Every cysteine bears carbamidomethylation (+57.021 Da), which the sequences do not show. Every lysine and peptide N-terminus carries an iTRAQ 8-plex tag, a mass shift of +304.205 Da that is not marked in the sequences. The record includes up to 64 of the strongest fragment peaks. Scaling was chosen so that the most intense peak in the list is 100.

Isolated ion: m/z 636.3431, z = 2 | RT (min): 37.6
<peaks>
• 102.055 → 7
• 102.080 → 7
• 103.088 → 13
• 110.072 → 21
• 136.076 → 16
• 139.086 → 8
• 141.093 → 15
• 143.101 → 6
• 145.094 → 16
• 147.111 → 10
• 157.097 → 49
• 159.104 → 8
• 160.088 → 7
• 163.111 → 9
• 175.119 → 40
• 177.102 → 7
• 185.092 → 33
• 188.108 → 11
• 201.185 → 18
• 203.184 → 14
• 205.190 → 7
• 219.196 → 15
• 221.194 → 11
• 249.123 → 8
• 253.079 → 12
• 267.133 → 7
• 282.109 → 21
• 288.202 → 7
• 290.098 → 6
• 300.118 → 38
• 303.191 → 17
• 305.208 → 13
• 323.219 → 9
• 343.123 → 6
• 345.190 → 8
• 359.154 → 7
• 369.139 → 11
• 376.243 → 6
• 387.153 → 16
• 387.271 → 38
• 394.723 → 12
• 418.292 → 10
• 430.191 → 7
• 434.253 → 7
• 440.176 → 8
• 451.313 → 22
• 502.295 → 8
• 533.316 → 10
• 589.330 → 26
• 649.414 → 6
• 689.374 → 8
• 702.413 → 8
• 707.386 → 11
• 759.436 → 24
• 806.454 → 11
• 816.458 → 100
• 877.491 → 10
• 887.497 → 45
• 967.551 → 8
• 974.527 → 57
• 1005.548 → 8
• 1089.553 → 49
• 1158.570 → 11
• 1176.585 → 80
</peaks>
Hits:
1. ETATVAAGFT - 0.70
Explained peaks:
<peaks>
• 102.055 → 7 (y1-H2O)
• 102.080 → 7 (?)
• 103.088 → 13 (?)
• 110.072 → 21 (?)
• 136.076 → 16 (?)
• 139.086 → 8 (?)
• 141.093 → 15 (?)
• 143.101 → 6 (?)
• 145.094 → 16 (?)
• 147.111 → 10 (?)
• 157.097 → 49 (?)
• 159.104 → 8 (?)
• 160.088 → 7 (?)
• 163.111 → 9 (?)
• 175.119 → 40 (?)
• 177.102 → 7 (?)
• 185.092 → 33 (?)
• 188.108 → 11 (?)
• 201.185 → 18 (?)
• 203.184 → 14 (?)
• 205.190 → 7 (?)
• 219.196 → 15 (?)
• 221.194 → 11 (?)
• 249.123 → 8 (y2-H2O)
• 253.079 → 12 (?)
• 267.133 → 7 (y2)
• 282.109 → 21 (?)
• 288.202 → 7 (?)
• 290.098 → 6 (?)
• 300.118 → 38 (?)
• 303.191 → 17 (?)
• 305.208 → 13 (?)
• 323.219 → 9 (?)
• 343.123 → 6 (?)
• 345.190 → 8 (?)
• 359.154 → 7 (?)
• 369.139 → 11 (?)
• 376.243 → 6 (?)
• 387.153 → 16 (?)
• 387.271 → 38 (?)
• 394.723 → 12 (?)
• 418.292 → 10 (?)
• 430.191 → 7 (?)
• 434.253 → 7 (b1)
• 440.176 → 8 (?)
• 451.313 → 22 (?)
• 502.295 → 8 (?)
• 533.316 → 10 (?)
• 589.330 → 26 (?)
• 649.414 → 6 (?)
• 689.374 → 8 (b4-H2O)
• 702.413 → 8 (?)
• 707.386 → 11 (b4)
• 759.436 → 24 (?)
• 806.454 → 11 (b5)
• 816.458 → 100 (?)
• 877.491 → 10 (b6)
• 887.497 → 45 (?)
• 967.551 → 8 (?)
• 974.527 → 57 (?)
• 1005.548 → 8 (b8)
• 1089.553 → 49 (?)
• 1158.570 → 11 (?)
• 1176.585 → 80 (?)
</peaks>

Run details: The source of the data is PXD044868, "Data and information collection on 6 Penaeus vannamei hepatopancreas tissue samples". Biological source: Penaeus vannamei. The sample: material: hepatopancreas; treatment: white spot syndrome virus infection; time: 12 h post infection. The peptides result from digestion with trypsin. Instrument used: Q Exactive HF.